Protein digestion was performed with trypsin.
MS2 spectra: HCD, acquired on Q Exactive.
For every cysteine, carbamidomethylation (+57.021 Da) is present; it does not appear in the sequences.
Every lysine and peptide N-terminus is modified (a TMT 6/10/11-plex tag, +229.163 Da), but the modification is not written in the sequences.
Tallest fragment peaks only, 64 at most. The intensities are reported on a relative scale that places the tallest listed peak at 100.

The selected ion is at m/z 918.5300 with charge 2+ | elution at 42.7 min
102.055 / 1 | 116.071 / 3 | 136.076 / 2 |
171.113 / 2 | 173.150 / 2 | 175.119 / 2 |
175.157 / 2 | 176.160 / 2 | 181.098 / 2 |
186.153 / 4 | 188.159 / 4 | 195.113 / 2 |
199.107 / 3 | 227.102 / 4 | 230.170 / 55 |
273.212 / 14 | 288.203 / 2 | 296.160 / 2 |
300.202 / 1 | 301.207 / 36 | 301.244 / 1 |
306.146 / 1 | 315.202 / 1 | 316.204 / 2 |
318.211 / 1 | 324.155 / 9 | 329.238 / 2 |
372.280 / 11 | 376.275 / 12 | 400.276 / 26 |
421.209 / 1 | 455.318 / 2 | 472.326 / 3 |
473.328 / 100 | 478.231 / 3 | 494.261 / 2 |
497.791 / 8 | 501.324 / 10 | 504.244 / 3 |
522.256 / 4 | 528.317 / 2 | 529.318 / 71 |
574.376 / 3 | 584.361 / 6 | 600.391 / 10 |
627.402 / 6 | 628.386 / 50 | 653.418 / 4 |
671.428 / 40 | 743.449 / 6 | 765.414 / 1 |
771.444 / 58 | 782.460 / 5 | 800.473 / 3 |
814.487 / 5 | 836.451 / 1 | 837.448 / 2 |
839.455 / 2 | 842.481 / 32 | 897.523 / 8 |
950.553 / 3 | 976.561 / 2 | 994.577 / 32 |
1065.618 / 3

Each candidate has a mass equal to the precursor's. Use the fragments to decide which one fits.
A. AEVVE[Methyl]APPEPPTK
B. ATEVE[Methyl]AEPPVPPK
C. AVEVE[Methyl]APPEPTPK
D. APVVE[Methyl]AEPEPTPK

C fits best.

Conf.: highly likely, 90%
Fragment assignments: 376.275 -> y(1), 473.328 -> y(2), 574.376 -> y(3), 671.428 -> y(4), 800.473 -> y(5), 897.523 -> y(6), 994.577 -> y(7), 497.791 -> y(7) 2+, 1065.618 -> y(8), 301.207 -> b(1), 400.276 -> b(2), 529.318 -> b(3), 628.386 -> b(4), 771.444 -> b(5), 842.481 -> b(6), 455.318 -> y(2)-H2O, 653.418 -> y(4)-H2O, 782.460 -> y(5)-H2O, 976.561 -> y(7)-H2O, 273.212 -> a(1), 372.280 -> a(2), 501.324 -> a(3), 600.391 -> a(4), 743.449 -> a(5), 814.487 -> a(6), 171.113 -> int PT-CO, 181.098 -> int PT-H2O, 195.113 -> int PP, 199.107 -> int PT, 227.102 -> int PE, 296.160 -> int PTP, 306.146 -> int PPE-H2O, 324.155 -> int PPE, 421.209 -> int PPEP, 522.256 -> int PPEPT, 102.055 -> immonium E, 230.170 -> intact tag